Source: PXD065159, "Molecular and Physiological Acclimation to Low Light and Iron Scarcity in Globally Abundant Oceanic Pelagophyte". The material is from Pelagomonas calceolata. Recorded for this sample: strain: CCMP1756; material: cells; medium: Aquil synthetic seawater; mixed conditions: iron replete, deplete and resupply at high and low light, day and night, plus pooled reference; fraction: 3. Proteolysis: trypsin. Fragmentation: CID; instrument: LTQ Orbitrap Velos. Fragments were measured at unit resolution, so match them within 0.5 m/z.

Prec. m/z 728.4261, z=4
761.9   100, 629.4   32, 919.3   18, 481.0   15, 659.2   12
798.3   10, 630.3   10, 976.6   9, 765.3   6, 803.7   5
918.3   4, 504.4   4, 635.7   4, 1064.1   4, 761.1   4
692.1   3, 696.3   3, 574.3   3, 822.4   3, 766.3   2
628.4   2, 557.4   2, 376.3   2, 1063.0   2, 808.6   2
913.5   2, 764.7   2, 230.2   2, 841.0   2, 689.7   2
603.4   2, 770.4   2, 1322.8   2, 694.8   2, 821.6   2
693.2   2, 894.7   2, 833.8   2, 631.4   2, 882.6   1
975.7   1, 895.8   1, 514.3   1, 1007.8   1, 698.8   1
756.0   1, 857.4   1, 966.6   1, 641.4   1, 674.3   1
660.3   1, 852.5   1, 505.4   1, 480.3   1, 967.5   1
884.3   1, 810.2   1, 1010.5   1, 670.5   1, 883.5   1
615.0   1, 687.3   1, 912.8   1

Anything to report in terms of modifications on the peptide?
Yes, this peptide carries a TMT 6/10/11-plex tag on the N-terminus, a TMT 6/10/11-plex tag on K17 and a TMT 6/10/11-plex tag on K21.

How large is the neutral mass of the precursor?
2909.675 Da, obtained as 4 × (m/z − 1.00728).

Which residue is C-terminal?
Lysine (K)

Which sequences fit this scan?
(tmt)-LGNDLREIELPDAVADK(tmt)VGAK(tmt)
Estimated confidence: 0.99

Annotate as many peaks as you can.
376.3: y1, 481.0: y5^2, 504.4: y3, 505.4: y3 isotope, 629.4: b4, 630.3: b4 isotope, 635.7: b9^2, 659.2: y9^2, 692.1: b10^2, 761.9: y17^3, 765.3: y11^2, 798.3: b12^2, 822.4: b19^3